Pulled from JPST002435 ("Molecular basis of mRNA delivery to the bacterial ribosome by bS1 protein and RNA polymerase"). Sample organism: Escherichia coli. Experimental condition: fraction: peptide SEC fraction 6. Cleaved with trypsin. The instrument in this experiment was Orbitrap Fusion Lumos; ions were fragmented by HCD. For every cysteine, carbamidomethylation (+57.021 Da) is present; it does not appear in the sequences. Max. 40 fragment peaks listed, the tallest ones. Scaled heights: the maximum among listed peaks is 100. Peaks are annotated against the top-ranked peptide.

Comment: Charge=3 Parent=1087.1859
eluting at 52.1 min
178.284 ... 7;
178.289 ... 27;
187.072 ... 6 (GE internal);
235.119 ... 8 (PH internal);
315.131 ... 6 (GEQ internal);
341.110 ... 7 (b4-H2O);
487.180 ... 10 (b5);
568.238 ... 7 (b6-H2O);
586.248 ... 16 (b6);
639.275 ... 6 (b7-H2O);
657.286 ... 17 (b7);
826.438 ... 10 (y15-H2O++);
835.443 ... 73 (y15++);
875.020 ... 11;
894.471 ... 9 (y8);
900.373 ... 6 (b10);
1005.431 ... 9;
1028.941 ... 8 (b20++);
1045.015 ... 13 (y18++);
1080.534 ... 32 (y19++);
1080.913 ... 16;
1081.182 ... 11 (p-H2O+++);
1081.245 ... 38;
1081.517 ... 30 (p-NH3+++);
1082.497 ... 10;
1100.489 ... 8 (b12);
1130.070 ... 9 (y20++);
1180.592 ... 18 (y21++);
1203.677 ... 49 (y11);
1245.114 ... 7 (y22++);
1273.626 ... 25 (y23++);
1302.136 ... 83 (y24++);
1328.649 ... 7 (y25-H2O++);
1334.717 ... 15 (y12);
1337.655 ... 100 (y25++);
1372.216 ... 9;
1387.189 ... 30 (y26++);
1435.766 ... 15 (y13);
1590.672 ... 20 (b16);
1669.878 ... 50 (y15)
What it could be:
- GDGEQVAGGETVANW[Trp->Kynurenin]DPHTMPVITEVSGFVR, probability 0.40